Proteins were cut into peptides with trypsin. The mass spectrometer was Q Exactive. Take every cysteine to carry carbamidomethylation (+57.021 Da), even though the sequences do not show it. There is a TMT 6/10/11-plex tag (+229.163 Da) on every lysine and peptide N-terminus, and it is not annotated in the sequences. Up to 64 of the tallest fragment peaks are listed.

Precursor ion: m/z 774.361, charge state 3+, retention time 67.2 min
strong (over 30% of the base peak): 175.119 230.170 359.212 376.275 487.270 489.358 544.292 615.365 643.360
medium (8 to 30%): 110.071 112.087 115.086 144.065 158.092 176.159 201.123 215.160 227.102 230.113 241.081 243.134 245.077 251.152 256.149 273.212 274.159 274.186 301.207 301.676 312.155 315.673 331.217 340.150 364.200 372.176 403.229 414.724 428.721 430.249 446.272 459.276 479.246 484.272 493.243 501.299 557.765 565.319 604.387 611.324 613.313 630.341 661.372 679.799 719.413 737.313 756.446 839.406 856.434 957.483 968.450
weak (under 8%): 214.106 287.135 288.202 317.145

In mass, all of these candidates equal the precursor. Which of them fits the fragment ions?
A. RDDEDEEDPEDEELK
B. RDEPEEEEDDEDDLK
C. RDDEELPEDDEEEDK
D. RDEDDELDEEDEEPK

Candidate B. For the b and y ions, the match counts are 4 for A, 15 for B, 3 for C and 5 for D.

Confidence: 99%
Assigned peaks: 112.087 is Imm-R-NH3, 230.170 is whole tag, 251.152 is b2²⁺, 315.673 is b3²⁺, 364.200 is b4²⁺, 376.275 is y1, 428.721 is b5²⁺, 484.272 is b2-NH3, 489.358 is y2, 493.243 is b6²⁺, 501.299 is b2, 557.765 is b7²⁺, 604.387 is y3, 613.313 is b3-NH3, 630.341 is b3, 679.799 is b9²⁺, 719.413 is y4, 737.313 is b10²⁺, 839.406 is b5-NH3, 856.434 is b5, 968.450 is b6-NH3